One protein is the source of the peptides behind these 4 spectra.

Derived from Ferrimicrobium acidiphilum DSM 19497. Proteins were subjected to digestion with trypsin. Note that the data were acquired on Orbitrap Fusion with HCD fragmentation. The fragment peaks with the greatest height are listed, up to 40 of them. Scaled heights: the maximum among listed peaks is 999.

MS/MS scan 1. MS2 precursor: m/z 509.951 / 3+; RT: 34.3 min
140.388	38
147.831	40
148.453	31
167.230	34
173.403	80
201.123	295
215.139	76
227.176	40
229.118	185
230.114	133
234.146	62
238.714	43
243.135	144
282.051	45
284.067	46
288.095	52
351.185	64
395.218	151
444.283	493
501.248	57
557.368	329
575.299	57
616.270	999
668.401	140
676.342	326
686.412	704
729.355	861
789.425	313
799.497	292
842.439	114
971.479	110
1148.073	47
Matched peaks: 201.12 [int LS], 215.14 [int LE-CO], 227.18 [int IL], 229.12 [int DI], 230.11 [int GAT], 234.15 [y2], 243.14 [int LE], 444.28 [y4], 501.25 [b5], 557.37 [y5], 616.27 [b6], 668.40 [y6-H2O], 686.41 [y6], 729.36 [b7], 799.50 [y7], 842.44 [b8], 971.48 [b9]
Proposed peptide: DRGATDILELPLSK [very strong]

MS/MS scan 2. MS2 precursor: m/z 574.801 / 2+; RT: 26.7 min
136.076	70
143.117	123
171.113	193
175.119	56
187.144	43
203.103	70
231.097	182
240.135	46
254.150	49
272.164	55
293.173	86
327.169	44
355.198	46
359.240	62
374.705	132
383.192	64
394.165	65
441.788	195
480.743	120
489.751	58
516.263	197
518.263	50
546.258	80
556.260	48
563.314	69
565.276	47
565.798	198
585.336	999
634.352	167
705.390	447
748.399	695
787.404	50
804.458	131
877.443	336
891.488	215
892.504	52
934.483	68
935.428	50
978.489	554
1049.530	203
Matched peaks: 136.08 [Y immonium], 143.12 [a2], 171.11 [b2], 175.12 [y1], 203.10 [int TE-CO], 231.10 [int TE], 254.15 [b3-H2O], 272.16 [b3], 293.17 [y5++], 359.24 [y3], 374.71 [y6++], 383.19 [b4-H2O], 394.17 [int TEY], 480.74 [y8-H2O++], 489.75 [y8++], 516.26 [y9-H2O++], 546.26 [b5-H2O], 565.80 [prec-H2O++], 585.34 [y5], 748.40 [y6], 877.44 [y7], 978.49 [y8], 1049.53 [y9]
Proposed peptide: VATEYPELAR [very strong]

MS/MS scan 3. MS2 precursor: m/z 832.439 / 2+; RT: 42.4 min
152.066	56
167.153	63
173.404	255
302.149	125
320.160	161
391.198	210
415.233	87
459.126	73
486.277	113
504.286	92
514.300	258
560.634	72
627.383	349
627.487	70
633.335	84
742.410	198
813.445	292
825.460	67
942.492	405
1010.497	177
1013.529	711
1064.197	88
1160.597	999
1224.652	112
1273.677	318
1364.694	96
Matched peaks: 302.15 [b3-H2O], 320.16 [b3], 391.20 [b4], 486.28 [b5-H2O], 504.29 [b5], 514.30 [y4], 627.38 [y5], 633.34 [b6-H2O], 742.41 [y6], 813.45 [y7], 942.49 [y8], 1013.53 [y9], 1160.60 [y10], 1273.68 [y11]
Proposed peptide: ATFALFAEADLPIER [very strong]

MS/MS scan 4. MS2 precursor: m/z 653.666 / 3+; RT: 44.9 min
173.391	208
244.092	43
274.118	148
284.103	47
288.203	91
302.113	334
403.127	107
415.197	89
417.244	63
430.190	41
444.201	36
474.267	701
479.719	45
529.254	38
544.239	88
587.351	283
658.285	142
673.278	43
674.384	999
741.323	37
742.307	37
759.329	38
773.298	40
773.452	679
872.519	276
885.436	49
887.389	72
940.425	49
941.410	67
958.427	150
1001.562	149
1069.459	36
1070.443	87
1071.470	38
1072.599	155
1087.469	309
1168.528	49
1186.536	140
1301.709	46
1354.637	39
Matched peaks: 244.09 [int NE], 274.12 [a2], 284.10 [b2-H2O], 288.20 [y2], 302.11 [b2], 415.20 [b3], 417.24 [y3], 430.19 [int ETQA], 474.27 [y4], 587.35 [y5], 658.29 [b5], 674.38 [y6], 741.32 [b6-H2O], 742.31 [b6-NH3], 759.33 [b6], 773.45 [y7], 872.52 [y8], 887.39 [b7], 958.43 [b8], 1001.56 [y9], 1069.46 [b9-H2O], 1070.44 [b9-NH3], 1072.60 [y10], 1087.47 [b9], 1168.53 [b10-H2O], 1186.54 [b10], 1301.71 [y12], 1354.64 [b12-H2O]
Proposed peptide: DWINETQAEVVSLGELR [very strong]

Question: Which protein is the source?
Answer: ATP phosphoribosyltransferase (hisG, A0A0D8FT84).

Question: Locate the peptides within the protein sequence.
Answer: ATFALFAEADLPIER (14-28), DWINETQAEVVSLGELR (71-87), VATEYPELAR (120-129), DRGATDILELPLSK (275-288).

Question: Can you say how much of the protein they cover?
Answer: 56 of its 291 residues (19%).